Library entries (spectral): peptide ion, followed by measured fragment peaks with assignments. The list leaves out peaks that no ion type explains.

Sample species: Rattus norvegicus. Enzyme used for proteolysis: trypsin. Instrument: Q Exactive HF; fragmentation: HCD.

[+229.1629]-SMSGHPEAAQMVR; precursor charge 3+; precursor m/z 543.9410
{"mz": 101.0716, "i": 27} "Q immonium", {"mz": 110.0718, "i": 999} "H immonium", {"mz": 112.0876, "i": 47} "R-NH3 immonium", {"mz": 158.0924, "i": 37} "y1-NH3", {"mz": 175.1193, "i": 357} "y1", {"mz": 199.1081, "i": 257} "int. PE-CO",
{"mz": 227.1030, "i": 254} "int. PE", {"mz": 230.1707, "i": 225} "intact tag", {"mz": 298.1406, "i": 98} "int. PEA", {"mz": 317.2036, "i": 43} "b1", {"mz": 365.1819, "i": 161} "b5++", {"mz": 369.1782, "i": 35} "int. PEAA",
{"mz": 405.2254, "i": 46} "y3", {"mz": 442.2305, "i": 28} "y8-H2O++", {"mz": 448.2421, "i": 48} "b2", {"mz": 451.2333, "i": 318} "y8++", {"mz": 478.2301, "i": 68} "b7++", {"mz": 497.2374, "i": 32} "int. PEAAQ",
{"mz": 513.7504, "i": 43} "b8++", {"mz": 533.2881, "i": 97} "y4", {"mz": 549.2634, "i": 34} "b9++", {"mz": 564.2988, "i": 76} "a4", {"mz": 574.2851, "i": 48} "b4-H2O", {"mz": 592.2977, "i": 794} "b4",
{"mz": 604.3242, "i": 188} "y5", {"mz": 613.2982, "i": 65} "b10++", {"mz": 675.3617, "i": 552} "y6", {"mz": 701.3613, "i": 387} "a5", {"mz": 729.3556, "i": 383} "b5", {"mz": 786.3899, "i": 38} "y7-H2O",
{"mz": 804.4047, "i": 379} "y7", {"mz": 901.4575, "i": 577} "y8"
Certainty: near certain

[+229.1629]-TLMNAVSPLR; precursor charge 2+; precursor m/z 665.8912
{"mz": 175.1196, "i": 560} "y1", {"mz": 230.1707, "i": 999} "intact tag", {"mz": 303.2238, "i": 95} "a1", {"mz": 331.2186, "i": 264} "b1", {"mz": 368.2318, "i": 949} "y3-NH3", {"mz": 385.2564, "i": 127} "y3",
{"mz": 444.3039, "i": 107} "b2", {"mz": 455.2628, "i": 146} "y4-NH3", {"mz": 575.3412, "i": 87} "b3", {"mz": 656.8822, "i": 163} "precursor-H2O++", {"mz": 657.3771, "i": 199} "precursor-NH3++", {"mz": 689.3810, "i": 146} "b4",
{"mz": 756.4360, "i": 147} "y7", {"mz": 760.4256, "i": 318} "b5", {"mz": 859.4894, "i": 236} "b6", {"mz": 887.4798, "i": 128} "y8", {"mz": 946.5278, "i": 199} "b7", {"mz": 1000.5630, "i": 186} "y9",
{"mz": 1156.6615, "i": 88} "b9"
Certainty: near certain

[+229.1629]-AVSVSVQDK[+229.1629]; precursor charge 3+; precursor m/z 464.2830
{"mz": 101.0713, "i": 78} "Q immonium", {"mz": 230.1707, "i": 516} "intact tag", {"mz": 301.1777, "i": 51} "y3-H2O++", {"mz": 301.2076, "i": 53} "b1", {"mz": 376.2762, "i": 999} "y1", {"mz": 400.2765, "i": 67} "b2",
{"mz": 487.3085, "i": 213} "b3", {"mz": 491.3041, "i": 215} "y2", {"mz": 586.3802, "i": 160} "b4", {"mz": 602.3300, "i": 108} "y3-NH3", {"mz": 619.3601, "i": 278} "y3", {"mz": 655.3980, "i": 216} "b5-H2O",
{"mz": 673.4122, "i": 209} "b5"
Certainty: near certain

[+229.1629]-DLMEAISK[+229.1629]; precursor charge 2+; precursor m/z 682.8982
{"mz": 230.1703, "i": 999} "intact tag", {"mz": 345.1975, "i": 564} "b1", {"mz": 376.2771, "i": 655} "y1", {"mz": 430.2894, "i": 104} "a2", {"mz": 458.2810, "i": 425} "b2", {"mz": 463.3092, "i": 422} "y2",
{"mz": 576.3960, "i": 254} "y3", {"mz": 589.3184, "i": 284} "b3", {"mz": 647.4302, "i": 355} "y4", {"mz": 673.8912, "i": 136} "precursor-H2O++", {"mz": 718.3610, "i": 371} "b4", {"mz": 776.4807, "i": 259} "y5",
{"mz": 789.4025, "i": 403} "b5", {"mz": 902.4921, "i": 309} "b6", {"mz": 907.5085, "i": 229} "y6", {"mz": 989.5154, "i": 127} "b7", {"mz": 1020.6025, "i": 234} "y7"
Certainty: near certain

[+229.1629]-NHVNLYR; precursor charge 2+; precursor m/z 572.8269
{"mz": 110.0717, "i": 612} "H immonium", {"mz": 136.0760, "i": 144} "Y immonium", {"mz": 158.0931, "i": 229} "y1-NH3", {"mz": 175.1191, "i": 999} "y1", {"mz": 230.1710, "i": 801} "intact tag", {"mz": 344.2138, "i": 187} "b1",
{"mz": 347.6953, "i": 362} "b4++", {"mz": 404.2343, "i": 132} "b5++", {"mz": 481.2743, "i": 276} "b2", {"mz": 564.3138, "i": 194} "precursor-NH3++", {"mz": 580.3347, "i": 192} "b3", {"mz": 694.3853, "i": 229} "b4",
{"mz": 807.4673, "i": 174} "b5"
Certainty: near certain